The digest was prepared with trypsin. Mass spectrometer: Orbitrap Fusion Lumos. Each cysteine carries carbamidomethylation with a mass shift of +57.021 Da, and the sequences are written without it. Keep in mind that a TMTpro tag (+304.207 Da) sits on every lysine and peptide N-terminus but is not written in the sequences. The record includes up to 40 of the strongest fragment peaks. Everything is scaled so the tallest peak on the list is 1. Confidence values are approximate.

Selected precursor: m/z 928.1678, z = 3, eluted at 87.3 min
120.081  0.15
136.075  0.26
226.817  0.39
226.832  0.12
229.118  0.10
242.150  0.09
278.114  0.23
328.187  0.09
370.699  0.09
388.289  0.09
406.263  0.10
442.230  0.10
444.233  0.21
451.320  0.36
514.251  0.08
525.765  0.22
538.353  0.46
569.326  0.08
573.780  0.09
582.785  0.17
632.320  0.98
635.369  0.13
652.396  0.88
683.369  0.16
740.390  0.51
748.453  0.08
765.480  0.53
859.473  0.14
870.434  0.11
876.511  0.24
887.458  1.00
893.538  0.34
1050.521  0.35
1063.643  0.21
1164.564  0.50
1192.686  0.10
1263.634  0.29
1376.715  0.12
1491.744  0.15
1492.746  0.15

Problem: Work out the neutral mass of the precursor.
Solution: It is 2781.482 Da, since (m/z − 1.00728) × 3 gives that value.

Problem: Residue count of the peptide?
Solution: The peptide is 19 residues long.

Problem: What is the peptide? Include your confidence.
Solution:
  TYNGFYNVLDVEGIQLNSK (0.99)

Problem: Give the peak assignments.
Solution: imm. F at 120.081, imm. Y at 136.075, internal-LD at 229.118, internal-IQ at 242.150, internal-YN at 278.114, internal-VLD at 328.187, b1 at 406.263, internal-NVLD at 442.230, y1 at 451.320, y2 at 538.353, b2 at 569.326, y3-NH3 at 635.369, y3 at 652.396, b3 at 683.369, b4 at 740.390, y4-NH3 at 748.453, y4 at 765.480, b5-NH3 at 870.434, y5-NH3 at 876.511, b5 at 887.458, y5 at 893.538, b6 at 1050.521, y7 at 1063.643, b7 at 1164.564, y8 at 1192.686, b8 at 1263.634, b9 at 1376.715, b10 at 1491.744, b10 M+1 at 1492.746

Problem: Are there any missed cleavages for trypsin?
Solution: No missed sites.

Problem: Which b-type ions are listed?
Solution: b1, b2, b3, b4, b5, b6, b7, b8, b9 and b10.

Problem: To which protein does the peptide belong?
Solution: Lipoprotein (Bd3129, Q6MIM5), residues 48 to 66.

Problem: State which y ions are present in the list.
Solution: y1, y2, y3, y4, y5, y7 and y8.